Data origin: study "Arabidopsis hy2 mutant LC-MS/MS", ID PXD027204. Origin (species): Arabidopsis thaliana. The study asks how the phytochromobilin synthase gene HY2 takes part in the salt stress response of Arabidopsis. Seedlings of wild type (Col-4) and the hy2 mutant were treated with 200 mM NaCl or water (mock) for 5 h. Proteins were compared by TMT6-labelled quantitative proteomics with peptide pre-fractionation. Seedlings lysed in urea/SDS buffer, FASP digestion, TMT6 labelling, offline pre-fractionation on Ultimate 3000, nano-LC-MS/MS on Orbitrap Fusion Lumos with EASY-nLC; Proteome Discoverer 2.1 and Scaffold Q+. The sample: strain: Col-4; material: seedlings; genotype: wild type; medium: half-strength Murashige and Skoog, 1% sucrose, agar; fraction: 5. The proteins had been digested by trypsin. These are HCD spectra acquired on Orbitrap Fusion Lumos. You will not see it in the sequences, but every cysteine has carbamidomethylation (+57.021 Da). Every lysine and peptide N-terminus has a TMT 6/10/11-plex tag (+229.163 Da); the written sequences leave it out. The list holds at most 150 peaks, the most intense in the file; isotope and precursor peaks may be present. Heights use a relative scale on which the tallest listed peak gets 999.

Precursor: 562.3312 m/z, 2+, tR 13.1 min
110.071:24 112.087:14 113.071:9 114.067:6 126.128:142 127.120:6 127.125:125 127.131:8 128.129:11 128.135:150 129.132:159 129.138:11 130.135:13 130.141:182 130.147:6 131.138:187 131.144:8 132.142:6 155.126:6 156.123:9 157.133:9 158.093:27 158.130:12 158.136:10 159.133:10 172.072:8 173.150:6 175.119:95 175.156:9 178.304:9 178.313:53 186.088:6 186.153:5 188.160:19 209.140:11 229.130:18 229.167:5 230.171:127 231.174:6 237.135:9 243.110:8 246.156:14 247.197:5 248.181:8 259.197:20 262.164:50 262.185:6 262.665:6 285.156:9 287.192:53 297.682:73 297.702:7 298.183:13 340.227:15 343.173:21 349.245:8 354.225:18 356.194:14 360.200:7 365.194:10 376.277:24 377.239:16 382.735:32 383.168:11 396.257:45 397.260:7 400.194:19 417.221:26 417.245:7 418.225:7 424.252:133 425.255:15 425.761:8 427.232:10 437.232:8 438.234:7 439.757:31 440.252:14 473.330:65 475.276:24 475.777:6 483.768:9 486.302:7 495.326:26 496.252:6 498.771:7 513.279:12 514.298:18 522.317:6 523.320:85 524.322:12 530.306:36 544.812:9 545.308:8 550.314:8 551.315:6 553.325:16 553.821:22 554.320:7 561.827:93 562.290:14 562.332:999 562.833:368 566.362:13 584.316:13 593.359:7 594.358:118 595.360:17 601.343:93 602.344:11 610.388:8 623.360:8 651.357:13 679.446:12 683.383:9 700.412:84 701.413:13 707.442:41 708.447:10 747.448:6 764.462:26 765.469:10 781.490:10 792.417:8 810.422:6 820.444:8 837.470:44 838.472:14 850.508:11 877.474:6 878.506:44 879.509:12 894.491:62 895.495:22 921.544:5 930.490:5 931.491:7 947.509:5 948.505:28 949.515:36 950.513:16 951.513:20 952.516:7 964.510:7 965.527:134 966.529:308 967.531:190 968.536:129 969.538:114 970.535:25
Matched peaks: 110.07 -> imm H, 112.09 -> imm R-NH3, 126.13 -> tag reporter, 127.12 -> tag reporter, 127.13 -> tag reporter, 127.13 -> tag reporter, 128.13 -> tag reporter, 128.14 -> tag reporter, 129.13 -> tag reporter, 129.14 -> tag reporter, 130.14 -> tag reporter, 130.14 -> tag reporter, 130.15 -> tag reporter, 131.14 -> tag reporter, 131.14 -> tag reporter, 132.14 -> tag reporter M+1, 158.09 -> y1-NH3+, 172.07 -> GN internal, 175.12 -> y1+, 186.09 -> NA internal, 209.14 -> HV-CO internal, 229.13 -> y2-NH3+, 230.17 -> tag ion, 231.17 -> tag ion M+1, 237.14 -> HV internal, 243.11 -> GNA internal, 246.16 -> y2+, 259.20 -> a1+, 285.16 -> LGN internal, 287.19 -> b1+, 297.68 -> b4++, 298.18 -> b4++ M+1, 343.17 -> y3-NH3+, 354.23 -> b5++, 356.19 -> ALGN internal, 360.20 -> y3+, 382.74 -> b6++, 396.26 -> a2+, 397.26 -> a2+ M+1, 400.19 -> y4-NH3+, 417.22 -> y4+, 418.23 -> y4+ M+1, 424.25 -> b2+, 425.26 -> b2+ M+1, 439.76 -> b7++, 475.28 -> b8++, 475.78 -> b8++ M+1, 495.33 -> a3+, 513.28 -> y5-NH3+, 523.32 -> b3+, 524.32 -> b3+ M+1, 530.31 -> y5+, 553.33 -> precursor-H2O++, 553.82 -> precursor-NH3++, 554.32 -> precursor-NH3++ M+1, 562.33 -> precursor++, 562.83 -> precursor++ M+1, 566.36 -> a4+, 584.32 -> y6-NH3+, 594.36 -> b4+, 595.36 -> b4+ M+1, 601.34 -> y6+, 602.34 -> y6+ M+1, 679.45 -> a5+, 683.38 -> y7-NH3+, 700.41 -> y7+, 701.41 -> y7+ M+1, 707.44 -> b5+, 708.45 -> b5+ M+1, 764.46 -> b6+, 765.47 -> b6+ M+1, 820.44 -> y8-NH3+, 837.47 -> y8+, 838.47 -> y8+ M+1, 850.51 -> a7+, 878.51 -> b7+, 879.51 -> b7+ M+1
Best candidate: GHVALGNAR
Posterior probability: 0.99
Theoretical neutral mass: 1122.6461 Da | Error: +1.6 ppm | Cleavages seen: 8 of 8 | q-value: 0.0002 | Protein match: Aminopeptidase P1 (APP1, F4JQH3) | Position in protein: 475-483 | Taxon: Arabidopsis thaliana | Observed mass: 1122.648 Da | Order taken from the database: none